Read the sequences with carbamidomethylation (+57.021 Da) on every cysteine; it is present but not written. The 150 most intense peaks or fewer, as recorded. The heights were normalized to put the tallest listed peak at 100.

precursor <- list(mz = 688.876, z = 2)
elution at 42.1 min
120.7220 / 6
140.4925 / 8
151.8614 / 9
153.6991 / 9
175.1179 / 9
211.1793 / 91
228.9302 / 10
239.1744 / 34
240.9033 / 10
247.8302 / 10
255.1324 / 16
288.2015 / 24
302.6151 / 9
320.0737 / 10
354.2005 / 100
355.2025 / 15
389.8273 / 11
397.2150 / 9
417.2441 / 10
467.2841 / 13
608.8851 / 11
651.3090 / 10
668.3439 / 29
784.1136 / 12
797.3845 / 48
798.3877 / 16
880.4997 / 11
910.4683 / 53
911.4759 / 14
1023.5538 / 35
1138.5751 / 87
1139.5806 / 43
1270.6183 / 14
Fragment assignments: 175.1179 (y1+); 288.2015 (y2+); 417.2441 (y3+); 668.3439 (y5+); 797.3845 (y6+); 910.4683 (y7+); 1023.5538 (y8+); 1138.5751 (y9+); 239.1744 (b2+); 354.2005 (b3+); 467.2841 (b4+); 211.1793 (a2+); 355.2025 (b3+ isotope); 798.3877 (y6+ isotope); 911.4759 (y7+ isotope); 1139.5806 (y9+ isotope)
ID: (+26)-VLDLLENHEIR [85%]
PTMs: an acetaldehyde adduct on the N-terminus
Calculated monoisotopic mass: 1375.7460 Da
Protein: Threonine--tRNA ligase (thrS, A5FP01)

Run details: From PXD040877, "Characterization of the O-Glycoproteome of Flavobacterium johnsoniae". Material from Flavobacterium johnsoniae UW101 was analysed. Recorded for this sample: strain: UW101; material: soluble fraction; extract: SDS-PAGE gel bands, trypsin digest. enzyme=trypsin. The instrument in this experiment was Orbitrap Fusion Lumos.